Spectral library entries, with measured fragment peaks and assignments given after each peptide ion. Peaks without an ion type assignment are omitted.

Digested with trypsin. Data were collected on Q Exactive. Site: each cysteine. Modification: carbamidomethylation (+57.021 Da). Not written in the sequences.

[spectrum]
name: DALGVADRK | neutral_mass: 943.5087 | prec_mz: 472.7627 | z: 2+
112.087	0.05 <Imm-R-NH3>
129.102	0.25 <y1-H2O>
130.086	0.03 <y1-NH3>
147.113	0.09 <y1>
159.076	0.45 <a2>
187.071	0.33 <b2>
286.187	0.07 <y2-NH3>
300.156	0.06 <b3>
303.214	0.20 <y2>
323.186	0.06 <y6^2+>
357.176	0.07 <b4>
379.729	0.03 <y7^2+>
489.279	0.42 <y4>
588.347	0.23 <y5>
628.346	0.04 <y6-NH3>
645.369	1.00 <y6>
758.448	0.18 <y7>
Estimated confidence: secure, 99%

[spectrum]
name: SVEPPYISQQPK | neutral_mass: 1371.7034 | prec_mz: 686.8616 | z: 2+
101.071	0.18 <Imm-Q>
102.055	0.09 <Imm-E>
129.102	0.15 <y1-H2O>
136.076	0.13 <Imm-Y>
147.113	0.09 <y1>
159.113	1.00 <a2>
173.129	0.08 <int(IS-CO)>
187.108	0.33 <b2>
201.123	0.05 <int(IS)>
209.093	0.11 <int(EP-H2O)>
216.098	0.11 <int(SQ)>
226.155	0.10 <y2-H2O>
227.103	0.05 <int(EP)>
233.129	0.43 <int(PY-CO)>
244.166	0.34 <y2>
261.125	0.18 <int(PY)>
316.153	0.04 <b3>
344.157	0.07 <int(SQQ)>
354.214	0.10 <y3-H2O>
355.198	0.08 <y3-NH3>
358.178	0.12 <int(PPY)>
587.319	0.35 <y5>
700.405	0.26 <y6>
717.359	0.09 <int(PYISQQ)>
863.462	0.24 <y7>
960.516	0.78 <y8>
1057.566	0.83 <y9>
Estimated confidence: secure, 99%